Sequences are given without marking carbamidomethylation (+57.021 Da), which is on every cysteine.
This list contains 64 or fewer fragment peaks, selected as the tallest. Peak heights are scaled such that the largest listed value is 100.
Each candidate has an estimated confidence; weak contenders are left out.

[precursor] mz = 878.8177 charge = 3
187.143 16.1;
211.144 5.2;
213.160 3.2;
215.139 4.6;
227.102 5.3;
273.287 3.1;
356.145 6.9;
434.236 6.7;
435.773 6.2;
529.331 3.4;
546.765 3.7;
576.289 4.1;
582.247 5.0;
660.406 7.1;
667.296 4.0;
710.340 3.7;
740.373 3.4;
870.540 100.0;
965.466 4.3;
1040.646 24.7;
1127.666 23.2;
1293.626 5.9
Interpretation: TLPEEPEKAIAEGAASGIPLLIGTTR, probability 60%; alternatively another sequence or form, probability 40%
Matched peaks:
870.540,y8
1040.646,y10
187.143,a2
660.406,y6
356.145,int PEE
434.236,y4
435.773,y8²⁺
227.102,int PE
211.144,int LP
215.139,b2
710.340,int PEEPEK

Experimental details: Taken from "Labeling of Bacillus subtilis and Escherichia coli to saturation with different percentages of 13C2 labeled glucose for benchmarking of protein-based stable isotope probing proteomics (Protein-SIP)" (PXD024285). The study covers Escherichia coli and Bacillus subtilis subsp. subtilis 6051-HGW. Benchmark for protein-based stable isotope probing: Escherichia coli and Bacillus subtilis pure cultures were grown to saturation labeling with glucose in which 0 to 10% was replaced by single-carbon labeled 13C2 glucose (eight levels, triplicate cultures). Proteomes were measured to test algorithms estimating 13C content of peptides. The sample: strain: ATCC 6051; material: cells; medium: Bacillus minimal medium with glucose; treatment: glucose-2-13C labeling; dose: 0% 13C2 glucose (natural abundance). Cleavage enzyme: trypsin. The measurements used Q Exactive Plus as the mass spectrometer and HCD for fragmentation.